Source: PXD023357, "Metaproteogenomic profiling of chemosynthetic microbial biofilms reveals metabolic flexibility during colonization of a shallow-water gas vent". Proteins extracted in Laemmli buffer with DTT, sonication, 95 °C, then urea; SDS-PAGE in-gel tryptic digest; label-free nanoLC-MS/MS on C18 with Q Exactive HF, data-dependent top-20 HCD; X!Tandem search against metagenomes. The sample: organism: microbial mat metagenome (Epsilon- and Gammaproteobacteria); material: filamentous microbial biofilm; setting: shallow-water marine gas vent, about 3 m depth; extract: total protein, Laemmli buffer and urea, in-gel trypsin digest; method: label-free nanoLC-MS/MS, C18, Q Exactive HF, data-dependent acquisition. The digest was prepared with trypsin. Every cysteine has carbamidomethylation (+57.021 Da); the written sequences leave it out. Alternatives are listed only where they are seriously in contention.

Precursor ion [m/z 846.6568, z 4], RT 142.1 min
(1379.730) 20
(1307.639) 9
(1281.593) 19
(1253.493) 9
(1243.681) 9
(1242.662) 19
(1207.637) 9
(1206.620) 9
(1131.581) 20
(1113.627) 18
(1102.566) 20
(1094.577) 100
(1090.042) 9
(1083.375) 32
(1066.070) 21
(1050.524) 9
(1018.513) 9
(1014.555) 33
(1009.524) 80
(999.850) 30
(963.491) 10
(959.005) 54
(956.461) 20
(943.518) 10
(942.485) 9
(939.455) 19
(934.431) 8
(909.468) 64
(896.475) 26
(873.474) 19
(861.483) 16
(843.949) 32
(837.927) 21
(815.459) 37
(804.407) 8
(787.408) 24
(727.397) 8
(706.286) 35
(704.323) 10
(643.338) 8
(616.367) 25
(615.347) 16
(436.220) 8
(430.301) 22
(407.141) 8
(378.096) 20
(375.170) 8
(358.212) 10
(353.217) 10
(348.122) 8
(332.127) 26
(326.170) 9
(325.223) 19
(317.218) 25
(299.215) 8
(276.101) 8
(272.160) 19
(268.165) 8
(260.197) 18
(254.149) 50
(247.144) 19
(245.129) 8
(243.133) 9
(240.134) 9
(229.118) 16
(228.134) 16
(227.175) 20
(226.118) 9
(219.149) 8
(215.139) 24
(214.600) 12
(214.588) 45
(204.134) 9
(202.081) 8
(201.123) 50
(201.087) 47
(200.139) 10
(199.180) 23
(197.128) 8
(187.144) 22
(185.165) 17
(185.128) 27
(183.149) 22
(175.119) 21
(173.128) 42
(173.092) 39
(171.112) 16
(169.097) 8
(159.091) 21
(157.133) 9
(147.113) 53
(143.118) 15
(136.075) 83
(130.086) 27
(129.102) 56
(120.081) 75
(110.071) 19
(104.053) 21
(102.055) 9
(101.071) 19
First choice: AEMM(ox)QVM(ox)DDIGLTVMLGHHEVAQAQGEIGIK [75%]; AEM(ox)MQVM(ox)DDIGLTVMLGHHEVAQAQGEIGIK [20%]
The peaks do not settle the modification site.
Measured neutral mass: 3382.598 Da
Assigned peaks (top candidate): 101.071 Q immonium, 102.055 E immonium, 104.053 M immonium, 110.071 H immonium, 129.102 y1-H2O, 130.086 y1-NH3, 143.118 internal-IG-CO, 147.113 y1, 171.112 internal-IG, 173.092 a2, 173.128 internal-TV-CO, 187.144 internal-LT-CO, 197.128 internal-LT-H2O, 200.139 internal-QV-CO, 201.087 b2, 201.123 internal-TV, 215.139 internal-LT, 228.134 internal-QV, 229.118 internal-DI, 243.133 internal-EI, 254.149 internal-GLT-H2O, 260.197 y2, 272.160 internal-GLT, 276.101 internal-M(ox)Q, 317.218 y3, 332.127 b3, 375.170 internal-M(ox)QV, 378.096 internal-M(ox)DD, 407.141 internal-MM(ox)Q, 430.301 y4, 616.367 y6, 706.286 b6, 727.397 y7-NH3, 787.408 y15++, 815.459 y8, 843.949 y16++, 909.468 y17++, 943.518 y9, 959.005 y18++, 1009.524 y19++, 1014.555 y10, 1066.070 y20++, 1083.375 b9, 1094.577 y21++, 1113.627 y11, 1242.662 y12, 1253.493 b11, 1379.730 y13